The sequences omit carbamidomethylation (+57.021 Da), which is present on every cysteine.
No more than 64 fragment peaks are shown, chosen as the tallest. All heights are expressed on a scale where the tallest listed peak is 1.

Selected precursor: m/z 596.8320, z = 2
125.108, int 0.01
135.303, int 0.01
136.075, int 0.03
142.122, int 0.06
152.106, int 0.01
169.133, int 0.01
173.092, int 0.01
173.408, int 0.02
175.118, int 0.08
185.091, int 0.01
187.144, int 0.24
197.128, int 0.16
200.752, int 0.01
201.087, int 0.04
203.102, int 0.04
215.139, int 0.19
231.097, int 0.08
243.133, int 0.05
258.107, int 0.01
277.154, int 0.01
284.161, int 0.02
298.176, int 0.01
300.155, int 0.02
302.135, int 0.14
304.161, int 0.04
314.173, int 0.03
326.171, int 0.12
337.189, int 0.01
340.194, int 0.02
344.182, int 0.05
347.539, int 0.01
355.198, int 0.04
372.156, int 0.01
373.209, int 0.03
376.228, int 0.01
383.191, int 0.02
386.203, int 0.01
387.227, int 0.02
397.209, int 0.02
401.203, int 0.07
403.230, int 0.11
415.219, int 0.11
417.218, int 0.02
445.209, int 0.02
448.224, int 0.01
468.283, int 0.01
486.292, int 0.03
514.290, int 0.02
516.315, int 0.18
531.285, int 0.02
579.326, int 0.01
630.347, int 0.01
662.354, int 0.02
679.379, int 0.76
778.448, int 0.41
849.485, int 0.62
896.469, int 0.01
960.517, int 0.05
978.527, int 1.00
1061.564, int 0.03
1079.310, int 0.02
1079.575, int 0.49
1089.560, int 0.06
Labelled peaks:
- 978.527: y8
- 679.379: y5
- 849.485: y7
- 1079.575: y9
- 778.448: y6
- 187.144: a2
- 215.139: b2
- 516.315: y4
- 197.128: b2-H2O
- 302.135: int TEA
- 326.171: b3-H2O
- 403.230: y3
- 415.219: b4
- 231.097: int TE
- 175.118: y1
- 401.203: int TEAV
- 960.517: y8-H2O
- 344.182: b3
- 304.161: y2
- 203.102: int TE-CO
- 201.087: int EA
- 136.075: immonium Y
- 1061.564: y9-H2O
- 486.292: a5
- 514.290: b5
- 300.155: int EAV
- 387.227: a4
- 531.285: y9-H2O^2
- 397.209: b4-H2O
- 340.194: y5^2
- 662.354: y5-NH3
- 386.203: y3-NH3
- 277.154: int YL
- 173.092: int EA-CO
Suggested sequence: ITEAVYLVER
P(correct): 0.99
Modified residues: none | Formula: C54H89N13O17 | Calculated monoisotopic mass: 1191.6499 Da | Mass error: -0.4 ppm | Protein: Carbon monoxide dehydrogenase large chain (cutL2, A0A0D8FV27) | Protein positions: 383-392 | Organism: Ferrimicrobium acidiphilum | Stretches of unproven order: none

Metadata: Source species: Ferrimicrobium acidiphilum DSM 19497. Sample conditions: strain: DSM 19497; material: cells. Digestion: trypsin. Peptides were fragmented with HCD and the spectra were recorded on Orbitrap Fusion.